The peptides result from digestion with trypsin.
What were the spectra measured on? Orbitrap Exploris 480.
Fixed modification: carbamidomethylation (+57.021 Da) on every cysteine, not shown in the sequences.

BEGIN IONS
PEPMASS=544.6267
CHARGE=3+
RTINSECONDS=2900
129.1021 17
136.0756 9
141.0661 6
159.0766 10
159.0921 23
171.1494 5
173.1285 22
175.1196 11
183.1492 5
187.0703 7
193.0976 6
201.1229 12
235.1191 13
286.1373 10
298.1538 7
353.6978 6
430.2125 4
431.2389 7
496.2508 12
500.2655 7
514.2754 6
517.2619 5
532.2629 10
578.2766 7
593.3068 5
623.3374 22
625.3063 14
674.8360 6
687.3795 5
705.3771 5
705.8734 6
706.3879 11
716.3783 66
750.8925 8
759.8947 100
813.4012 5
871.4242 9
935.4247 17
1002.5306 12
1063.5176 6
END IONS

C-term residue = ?
Arginine (R).

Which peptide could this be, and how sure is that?
ISWSRPQAPITGYR - confident

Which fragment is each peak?
136.0756,immonium Y
141.0661,int TG-18
159.0766,int TG
159.0921,immonium W
173.1285,a2
175.1196,y1
201.1229,b2
353.6978,y6^2
496.2508,y4
623.3374,y11^2
706.3879,y6
716.3783,y12^2
750.8925,y13-18^2
759.8947,y13^2
1002.5306,y9
Apparently also in the isolation window: ADVVWKDEIM[+15.9949]NAAR, 3+, precursor 545.27. Ions: b2 187.0703, b3 286.1373, y4 431.2389, y8 935.4247, y9 1063.5176